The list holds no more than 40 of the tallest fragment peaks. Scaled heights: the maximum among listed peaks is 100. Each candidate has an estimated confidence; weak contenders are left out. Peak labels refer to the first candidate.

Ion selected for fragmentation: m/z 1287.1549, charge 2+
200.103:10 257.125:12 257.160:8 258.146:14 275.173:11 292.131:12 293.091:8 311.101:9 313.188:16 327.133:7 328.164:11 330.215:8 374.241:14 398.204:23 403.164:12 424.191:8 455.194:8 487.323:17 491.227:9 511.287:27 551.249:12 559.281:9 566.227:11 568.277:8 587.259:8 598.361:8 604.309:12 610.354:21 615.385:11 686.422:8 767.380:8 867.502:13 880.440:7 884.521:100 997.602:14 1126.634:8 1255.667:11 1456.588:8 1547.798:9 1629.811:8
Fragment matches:
275.173	y2
374.241	y3
487.323	y4
615.385	y5
686.422	y6
884.521	y8
997.602	y9
1126.634	y10
1255.667	y11
313.188	b3
604.309	b5
767.380	b6
880.440	b7
257.160	y2-H2O
258.146	y2-NH3
598.361	y5-NH3
867.502	y8-NH3
200.103	internal AQ
257.125	internal QQ
292.131	internal QY
327.133	internal YY
328.164	internal AQQ
398.204	internal PTAQ
424.191	internal YLM(+15.99)
455.194	internal QYY
491.227	internal AQQY
511.287	internal PTAQL
568.277	internal QYYL
610.354	internal PTAQLV
Likeliest peptide: IAQQYYLM(+15.99)YQEEIPTAQLVQK, probability 99%
Calculated monoisotopic mass: 2572.2883 Da
Error: +2.7 ppm
Share of listed intensity explained: 81%
Bond coverage: 13 of 20
Precursor neutral mass: 2572.295 Da
Residues whose order the peaks leave open: I1-Q3, Q4-Y5, M8-Q10, P14-T15, Q20-K21

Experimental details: The protease here was trypsin. Instrument used: Orbitrap Fusion Lumos.